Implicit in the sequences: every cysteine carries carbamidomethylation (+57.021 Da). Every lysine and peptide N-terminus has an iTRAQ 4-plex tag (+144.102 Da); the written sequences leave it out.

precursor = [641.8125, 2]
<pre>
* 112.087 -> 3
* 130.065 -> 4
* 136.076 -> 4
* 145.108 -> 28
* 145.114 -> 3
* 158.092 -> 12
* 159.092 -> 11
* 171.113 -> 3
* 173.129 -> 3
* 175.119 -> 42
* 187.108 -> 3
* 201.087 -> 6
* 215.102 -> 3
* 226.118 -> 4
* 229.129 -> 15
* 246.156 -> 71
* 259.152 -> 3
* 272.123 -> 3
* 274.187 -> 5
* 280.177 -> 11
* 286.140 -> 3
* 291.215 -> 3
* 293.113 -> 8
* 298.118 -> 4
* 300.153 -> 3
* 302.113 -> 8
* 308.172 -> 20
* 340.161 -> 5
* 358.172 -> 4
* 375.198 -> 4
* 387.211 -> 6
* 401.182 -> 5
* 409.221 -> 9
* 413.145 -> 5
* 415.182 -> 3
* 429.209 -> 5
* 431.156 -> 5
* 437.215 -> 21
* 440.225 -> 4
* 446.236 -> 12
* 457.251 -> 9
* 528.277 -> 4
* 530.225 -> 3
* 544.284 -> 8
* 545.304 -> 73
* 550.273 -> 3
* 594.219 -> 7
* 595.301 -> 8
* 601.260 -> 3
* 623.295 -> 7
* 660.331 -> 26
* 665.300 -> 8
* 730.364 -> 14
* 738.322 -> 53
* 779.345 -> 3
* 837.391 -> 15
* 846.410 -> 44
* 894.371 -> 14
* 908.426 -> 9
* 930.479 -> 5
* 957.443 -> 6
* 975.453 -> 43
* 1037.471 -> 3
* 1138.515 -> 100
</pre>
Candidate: YEWDVAEAR
Conf.: 0.99
Modified residues: only the fixed ones
Chemical formula: C55[13C]3H83N14[15N]O18
Monoisotopic mass: 1281.6112 Da
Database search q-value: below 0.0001
Protein: Elongation factor 2 (Eef2, P58252)
Residues: 639-647
Protein's organism: Mus musculus
Precursor neutral mass: 1281.610 Da
Fragment ions: {"175.119": "y(1)", "246.156": "y(2)", "375.198": "y(3)", "446.236": "y(4)", "545.304": "y(5)", "660.331": "y(6)", "846.410": "y(7)", "975.453": "y(8)", "308.172": "b(1)", "437.215": "b(2)", "623.295": "b(3)", "738.322": "b(4)", "837.391": "b(5)", "908.426": "b(6)", "1037.471": "b(7)", "158.092": "y(1)-NH3", "229.129": "y(2)-NH3", "358.172": "y(3)-NH3", "429.209": "y(4)-NH3", "528.277": "y(5)-NH3", "957.443": "y(8)-H2O", "280.177": "a(1)", "409.221": "a(2)", "595.301": "a(3)", "171.113": "VA internal", "187.108": "DV-CO internal", "201.087": "AE internal", "215.102": "DV internal", "272.123": "AEA internal", "286.140": "DVA internal", "300.153": "VAE internal", "302.113": "WD internal", "401.182": "WDV internal", "413.145": "EWD-H2O internal", "415.182": "DVAE internal", "431.156": "EWD internal", "530.225": "EWDV internal", "112.087": "Imm-R-NH3", "136.076": "Imm-Y", "159.092": "Imm-W", "145.108": "tag ion"}

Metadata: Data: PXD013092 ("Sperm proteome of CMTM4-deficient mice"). Sampled organism(s): Mus musculus. The sample: material: sperm; itraq mix: Cmtm4 knockout and wild type. Digestion was done with trypsin. The experiment used Q Exactive as its mass spectrometer.